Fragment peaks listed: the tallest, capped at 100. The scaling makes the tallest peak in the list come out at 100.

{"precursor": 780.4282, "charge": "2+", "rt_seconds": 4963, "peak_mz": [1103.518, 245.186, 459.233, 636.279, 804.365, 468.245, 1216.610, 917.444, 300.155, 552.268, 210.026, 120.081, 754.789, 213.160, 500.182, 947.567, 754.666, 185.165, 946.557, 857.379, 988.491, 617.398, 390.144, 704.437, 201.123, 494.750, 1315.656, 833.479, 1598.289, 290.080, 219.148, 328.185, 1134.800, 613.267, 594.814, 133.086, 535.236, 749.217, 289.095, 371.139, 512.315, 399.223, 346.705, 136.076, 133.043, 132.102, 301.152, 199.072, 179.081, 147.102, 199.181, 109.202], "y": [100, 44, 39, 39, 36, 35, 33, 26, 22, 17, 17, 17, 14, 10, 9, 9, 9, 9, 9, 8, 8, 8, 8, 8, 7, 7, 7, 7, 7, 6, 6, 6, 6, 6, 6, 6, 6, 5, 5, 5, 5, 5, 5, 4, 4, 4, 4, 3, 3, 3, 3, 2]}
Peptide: FVC[Carbamidomethyl]QTPAIADIVIL
Match probability: 99%
Also possible: n/a
Calculated monoisotopic mass: 1558.8429 Da; Error: -0.7 ppm; Matched intensity: 63%; Bonds covered: 9 of 13; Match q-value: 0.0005; Source protein: Collagen alpha-1(XIV) chain (COL14A1, Q05707); Residues: 149-162; Protein's organism: Homo sapiens; Neutral mass: 1558.842 Da
Identified fragments: y1 at 132.102 | y2 at 245.186 | b4 at 535.236 | b5 at 636.279 | b7 at 804.365 | b8 at 917.444 | b9 at 988.491 | b10 at 1103.518 | b11 at 1216.610 | b12 at 1315.656 | a2 at 219.148 | int. IV-CO at 185.165 | int. IV at 213.160 | int. C[Carbamidomethyl]Q at 289.095 | int. IAD at 300.155 | int. DIV at 328.185 | int. C[Carbamidomethyl]QT at 390.144 | int. ADIV at 399.223 | int. PAIAD at 468.245 | imm. F at 120.081 | imm. C(cam) at 133.043

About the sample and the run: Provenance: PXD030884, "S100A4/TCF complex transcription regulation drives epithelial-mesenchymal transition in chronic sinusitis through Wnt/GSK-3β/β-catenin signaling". Organism(s): Homo sapiens. Proteins were cut into peptides with trypsin. Measured on Q Exactive HF (HCD).